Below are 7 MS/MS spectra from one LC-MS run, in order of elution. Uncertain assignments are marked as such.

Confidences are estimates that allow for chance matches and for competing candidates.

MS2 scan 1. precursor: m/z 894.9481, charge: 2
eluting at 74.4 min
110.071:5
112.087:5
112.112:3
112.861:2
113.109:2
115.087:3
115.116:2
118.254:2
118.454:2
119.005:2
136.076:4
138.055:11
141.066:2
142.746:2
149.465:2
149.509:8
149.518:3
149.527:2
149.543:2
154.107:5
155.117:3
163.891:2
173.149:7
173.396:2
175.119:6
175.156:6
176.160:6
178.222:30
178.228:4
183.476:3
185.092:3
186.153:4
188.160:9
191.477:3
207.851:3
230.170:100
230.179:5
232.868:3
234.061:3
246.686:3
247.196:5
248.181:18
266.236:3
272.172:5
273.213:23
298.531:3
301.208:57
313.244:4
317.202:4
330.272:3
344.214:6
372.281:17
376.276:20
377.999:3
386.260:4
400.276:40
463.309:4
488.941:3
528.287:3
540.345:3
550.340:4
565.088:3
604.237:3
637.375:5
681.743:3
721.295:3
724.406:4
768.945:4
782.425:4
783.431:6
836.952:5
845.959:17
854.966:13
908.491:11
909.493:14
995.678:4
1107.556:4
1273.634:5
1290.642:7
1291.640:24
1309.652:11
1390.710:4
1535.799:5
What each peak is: 230.17: tag ion, 301.21: b1, 400.28: b2, 1291.64: y11-98 isotope, 273.21: a1, 376.28: y1, 372.28: a2, 909.49: y7 isotope, 908.49: y7, 1290.64: y11-98, 783.43: b6-98 isotope, 637.38: y4, 724.41: y5, 463.31: y2, 782.43: b6-98, 550.34: y3
Potential peptides:
- (+229.16)-AVPS(+79.97)ESPSSSSSK(+229.16) via the M+1 peak (90%)
Intensity explained: 51% | Precursor neutral mass: 1787.882 Da (M+1 peak) | Residues whose order the peaks leave open: P3-S6, P7-S8

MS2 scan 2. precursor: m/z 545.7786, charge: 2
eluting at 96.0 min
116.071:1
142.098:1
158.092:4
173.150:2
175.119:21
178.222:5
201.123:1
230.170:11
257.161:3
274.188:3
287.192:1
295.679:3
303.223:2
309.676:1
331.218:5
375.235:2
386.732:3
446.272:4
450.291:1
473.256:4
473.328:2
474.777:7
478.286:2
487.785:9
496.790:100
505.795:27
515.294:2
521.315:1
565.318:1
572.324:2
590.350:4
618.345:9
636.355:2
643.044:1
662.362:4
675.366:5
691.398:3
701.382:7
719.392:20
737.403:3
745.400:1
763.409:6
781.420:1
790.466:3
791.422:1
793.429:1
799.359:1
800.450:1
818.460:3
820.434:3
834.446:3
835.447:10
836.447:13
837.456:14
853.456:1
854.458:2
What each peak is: 496.79: parent-98^2, 175.12: y1, 719.39: b5-98, 230.17: tag ion, 618.35: b4-98, 331.22: b1, 662.36: y6-98, 158.09: y1-17, 446.27: y4, 257.16: y2-17, 818.46: b6-98, 274.19: y2, 478.29: b2, 515.29: y5-98, 303.22: a1, 375.24: y3, 799.36: b5-18, 450.29: a2, 201.12: internal TV
Potential peptides:
- (+229.16)-TFS(+79.97)ATVR (95%)
Precursor mass error: +0.3 ppm | Intensity explained: 56% | Precursor neutral mass: 1089.543 Da | Residues whose order the peaks leave open: none

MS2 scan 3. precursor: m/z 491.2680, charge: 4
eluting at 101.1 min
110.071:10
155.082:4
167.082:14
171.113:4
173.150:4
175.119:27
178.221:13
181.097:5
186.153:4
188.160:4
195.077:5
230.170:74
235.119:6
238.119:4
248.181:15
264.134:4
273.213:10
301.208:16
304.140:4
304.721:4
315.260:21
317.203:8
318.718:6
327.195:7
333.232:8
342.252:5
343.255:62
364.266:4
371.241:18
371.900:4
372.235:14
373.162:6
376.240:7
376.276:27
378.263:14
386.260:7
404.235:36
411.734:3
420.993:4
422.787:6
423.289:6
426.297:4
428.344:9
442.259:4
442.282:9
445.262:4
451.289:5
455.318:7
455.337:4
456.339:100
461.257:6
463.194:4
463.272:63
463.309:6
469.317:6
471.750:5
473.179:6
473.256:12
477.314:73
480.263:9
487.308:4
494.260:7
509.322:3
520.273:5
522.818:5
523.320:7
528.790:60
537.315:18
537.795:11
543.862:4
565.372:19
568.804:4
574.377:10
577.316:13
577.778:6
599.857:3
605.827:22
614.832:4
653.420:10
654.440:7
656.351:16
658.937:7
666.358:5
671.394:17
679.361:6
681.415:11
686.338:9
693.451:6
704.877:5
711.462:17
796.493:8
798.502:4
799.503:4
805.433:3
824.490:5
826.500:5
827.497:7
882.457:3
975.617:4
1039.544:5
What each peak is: 456.34: b2, 230.17: tag ion, 343.26: b1, 528.79: y9-98^2, 175.12: y1, 605.83: y11-98^2, 315.26: a1, 537.32: y5-98, 371.24: y3, 711.46: b5, 656.35: y12-98^2, 577.32: y10-98^2, 110.07: Imm-H, 480.26: y8-98^2, 428.34: a2, 654.44: b4, 693.45: b5-18, 577.78: y9^2, 704.88: y13-98^2, 666.36: y6-98, 411.73: y7-98^2
Potential peptides:
- (+229.16)-LLPTGPPHREPS(+79.97)PVR (99%)
Precursor mass error: -1.1 ppm | Intensity explained: 42% | Precursor neutral mass: 1961.043 Da | Residues whose order the peaks leave open: P3-T4, P7-S12, P13-V14

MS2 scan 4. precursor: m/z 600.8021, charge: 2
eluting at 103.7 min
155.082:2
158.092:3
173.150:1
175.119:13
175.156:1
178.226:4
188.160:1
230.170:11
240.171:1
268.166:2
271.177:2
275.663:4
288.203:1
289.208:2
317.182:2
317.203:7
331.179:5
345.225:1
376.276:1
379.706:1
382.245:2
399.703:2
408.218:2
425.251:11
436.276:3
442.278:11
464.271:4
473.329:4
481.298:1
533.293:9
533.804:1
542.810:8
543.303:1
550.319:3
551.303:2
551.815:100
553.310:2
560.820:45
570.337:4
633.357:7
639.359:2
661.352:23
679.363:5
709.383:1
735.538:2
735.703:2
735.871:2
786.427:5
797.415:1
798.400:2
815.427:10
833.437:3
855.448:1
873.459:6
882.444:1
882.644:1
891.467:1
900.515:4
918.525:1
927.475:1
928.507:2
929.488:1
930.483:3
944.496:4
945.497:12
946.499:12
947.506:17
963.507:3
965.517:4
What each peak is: 551.82: parent-98^2, 661.35: b4-98, 175.12: y1, 425.25: y4-17, 230.17: tag ion, 442.28: y4, 815.43: b6-98, 533.29: b3-98, 317.20: b1, 786.43: y7-98, 570.34: y5, 464.27: b2, 158.09: y1-17, 436.28: a2, 289.21: a1, 155.08: internal PG, 928.51: b7-98, 639.36: y6-98, 271.18: y2-17, 268.17: internal PGL, 553.31: y5-17, 288.20: y2, 345.23: y3
Potential peptides:
- (+229.16)-SFS(+79.97)QPGLR (99%)
Precursor mass error: -0.5 ppm | Intensity explained: 55% | Precursor neutral mass: 1199.590 Da | Residues whose order the peaks leave open: none

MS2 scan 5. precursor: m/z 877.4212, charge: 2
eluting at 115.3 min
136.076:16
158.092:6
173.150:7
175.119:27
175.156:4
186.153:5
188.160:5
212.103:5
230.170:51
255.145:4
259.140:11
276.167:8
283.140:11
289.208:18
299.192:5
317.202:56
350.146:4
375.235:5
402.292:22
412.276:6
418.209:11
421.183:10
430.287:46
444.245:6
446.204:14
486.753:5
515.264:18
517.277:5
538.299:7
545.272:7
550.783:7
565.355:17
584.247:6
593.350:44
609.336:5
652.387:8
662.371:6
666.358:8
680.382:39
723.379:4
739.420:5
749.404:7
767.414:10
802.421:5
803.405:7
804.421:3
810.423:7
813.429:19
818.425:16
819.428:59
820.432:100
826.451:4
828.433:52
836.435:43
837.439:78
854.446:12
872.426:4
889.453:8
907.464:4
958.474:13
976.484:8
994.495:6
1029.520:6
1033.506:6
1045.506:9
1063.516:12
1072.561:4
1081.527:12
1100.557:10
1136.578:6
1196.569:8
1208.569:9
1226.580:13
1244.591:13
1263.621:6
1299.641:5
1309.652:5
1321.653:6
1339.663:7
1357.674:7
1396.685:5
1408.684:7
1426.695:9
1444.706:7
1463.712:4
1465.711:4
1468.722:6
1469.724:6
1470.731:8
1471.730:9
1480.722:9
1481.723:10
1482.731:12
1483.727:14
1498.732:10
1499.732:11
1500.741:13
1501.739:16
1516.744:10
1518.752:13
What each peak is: 820.43: y8, 317.20: b1, 828.43: parent-98^2, 230.17: tag ion, 430.29: b2, 593.35: b3, 836.44: b6-98, 680.38: b4, 175.12: y1, 402.29: a2, 289.21: a1, 565.36: a3, 136.08: Imm-Y, 446.20: internal PGGAY, 1226.58: y12-98, 1063.52: y11-98, 259.14: y2-17, 283.14: internal PGGA, 767.41: b5, 652.39: a4, 889.45: y9-98, 276.17: y2, 976.48: y10-98, 666.36: y6, 749.40: b5-18, 803.41: y8-17, 1339.66: y13-98, 538.30: y4, 545.27: internal PGGAYV, 662.37: b4-18, 412.28: b2-18, 158.09: y1-17, 739.42: a5, 802.42: y8-18, 375.24: y3, 609.34: y5, 212.10: internal PGG, 723.38: y7
Potential peptides:
- (+229.16)-SLYSSS(+79.97)PGGAYVTR (95%)
Precursor mass error: -0.5 ppm | Intensity explained: 54% | Precursor neutral mass: 1752.828 Da | Residues whose order the peaks leave open: none

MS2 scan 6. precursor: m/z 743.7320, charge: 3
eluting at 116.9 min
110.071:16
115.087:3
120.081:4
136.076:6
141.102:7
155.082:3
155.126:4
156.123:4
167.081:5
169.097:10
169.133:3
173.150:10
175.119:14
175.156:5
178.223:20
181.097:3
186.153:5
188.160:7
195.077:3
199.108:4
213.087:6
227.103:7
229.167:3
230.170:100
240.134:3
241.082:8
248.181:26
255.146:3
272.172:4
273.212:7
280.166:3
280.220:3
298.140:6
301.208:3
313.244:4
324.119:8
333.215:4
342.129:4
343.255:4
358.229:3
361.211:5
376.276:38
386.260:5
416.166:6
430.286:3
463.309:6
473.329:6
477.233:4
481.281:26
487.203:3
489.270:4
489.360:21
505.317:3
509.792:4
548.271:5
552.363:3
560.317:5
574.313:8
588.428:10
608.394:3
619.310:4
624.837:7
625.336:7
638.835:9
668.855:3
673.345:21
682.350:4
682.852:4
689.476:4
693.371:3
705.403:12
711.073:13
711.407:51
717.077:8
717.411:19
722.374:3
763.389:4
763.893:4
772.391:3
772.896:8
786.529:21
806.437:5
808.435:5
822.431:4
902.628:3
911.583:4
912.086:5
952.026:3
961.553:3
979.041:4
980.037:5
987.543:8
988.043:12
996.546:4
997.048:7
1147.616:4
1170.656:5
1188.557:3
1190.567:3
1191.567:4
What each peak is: 230.17: tag ion, 376.28: y1, 481.28: b4^2, 673.35: b8-98^2, 489.36: y2, 786.53: y5, 711.07: parent-98^3, 588.43: y3, 638.84: b7^2, 574.31: b6^2, 1170.66: y9-98, 361.21: b1, 333.22: a1, 689.48: y4, 489.27: b2, 1147.62: b6, 509.79: b5^2, 772.39: b10-98^2, 961.55: b4
Potential peptides:
- (+229.16)-MQK(+229.16)DGEES(+79.97)PTVLK(+229.16) (99%)
Precursor mass error: +0.4 ppm | Intensity explained: 37% | Precursor neutral mass: 2228.174 Da | Residues whose order the peaks leave open: K3-D4

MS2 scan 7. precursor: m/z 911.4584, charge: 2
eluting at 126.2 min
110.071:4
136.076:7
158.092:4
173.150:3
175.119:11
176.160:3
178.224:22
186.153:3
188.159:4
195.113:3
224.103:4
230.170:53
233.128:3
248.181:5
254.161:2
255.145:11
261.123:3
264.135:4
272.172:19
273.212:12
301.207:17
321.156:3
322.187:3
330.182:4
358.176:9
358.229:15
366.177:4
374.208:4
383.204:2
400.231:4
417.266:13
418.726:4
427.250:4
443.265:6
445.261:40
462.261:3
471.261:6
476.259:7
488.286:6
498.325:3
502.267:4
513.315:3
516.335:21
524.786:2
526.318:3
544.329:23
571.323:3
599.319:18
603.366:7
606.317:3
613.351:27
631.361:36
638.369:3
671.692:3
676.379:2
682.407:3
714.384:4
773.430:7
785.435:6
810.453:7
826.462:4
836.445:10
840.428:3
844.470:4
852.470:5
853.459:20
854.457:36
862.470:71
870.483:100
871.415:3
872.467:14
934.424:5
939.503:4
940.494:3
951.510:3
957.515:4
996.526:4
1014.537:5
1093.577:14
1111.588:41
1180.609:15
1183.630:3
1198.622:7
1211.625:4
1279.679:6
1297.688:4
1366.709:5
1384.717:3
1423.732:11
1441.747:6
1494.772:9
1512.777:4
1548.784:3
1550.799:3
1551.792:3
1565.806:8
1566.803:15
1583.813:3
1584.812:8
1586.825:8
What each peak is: 870.48: y7, 862.47: parent-98^2, 230.17: tag ion, 1111.59: y10, 445.26: b3, 854.46: b8-98, 613.35: b5-98, 544.33: b4, 516.34: a4, 853.46: y7-17, 272.17: y2, 599.32: internal PPYLQ, 301.21: b1, 1180.61: y11-98, 358.23: b2, 1093.58: y10-18, 417.27: a3, 273.21: a1, 1423.73: y14-98, 255.15: y2-17, 175.12: y1, 358.18: internal PPY, 773.43: y6, 136.08: Imm-Y, 1279.68: y12-98, 471.26: internal PPYL, 934.42: b8-18, 1366.71: y13-98, 1014.54: y9, 374.21: internal PYL, 400.23: y3, 158.09: y1-17, 957.52: y8, 1211.63: b11-98, 939.50: y8-18, 427.25: b3-18, 502.27: internal PYLQ, 996.53: y9-18, 513.32: y4, 195.11: internal PP, 526.32: b4-18, 951.51: b9-98, 261.12: internal PY, 233.13: internal PY-28, 940.49: y8-17, 676.38: y5, 254.16: y2-18, 383.20: y3-17
Potential peptides:
- (+229.16)-AGSVS(+79.97)PGSPPYLQPR (55%)
- (+229.16)-AGSVSPGS(+79.97)PPYLQPR (40%)
Precursor neutral mass: 1820.902 Da

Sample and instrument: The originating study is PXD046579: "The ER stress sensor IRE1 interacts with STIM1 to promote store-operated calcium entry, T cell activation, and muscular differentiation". This one is from Mus musculus. Phosphoproteomic comparison of IRE1 knockout mouse embryonic fibroblasts with knockout cells re-expressing HA-tagged IRE1, grown in 25 mM glucose medium. Biological replicates of both genotypes were TMT-labelled, pooled and analysed in a single multiplexed run after phosphopeptide enrichment. Lysis, trypsin digestion, TMT labelling, pooling, Fe-NTA phosphopeptide enrichment; nanoLC C18 180 min gradient on Orbitrap Fusion Lumos, DDA with HCD MS2 in Orbitrap. Experimental condition: strain: mouse embryonic fibroblasts; material: cells; medium: 25 mM glucose medium; extract: Fe-NTA phosphopeptide enrichment; mixed genotypes: IRE1 knockout and IRE1 knockout with IRE1-HA re-expression. The proteins were cleaved with trypsin. Spectra were acquired by HCD fragmentation; the instrument was Orbitrap Fusion Lumos.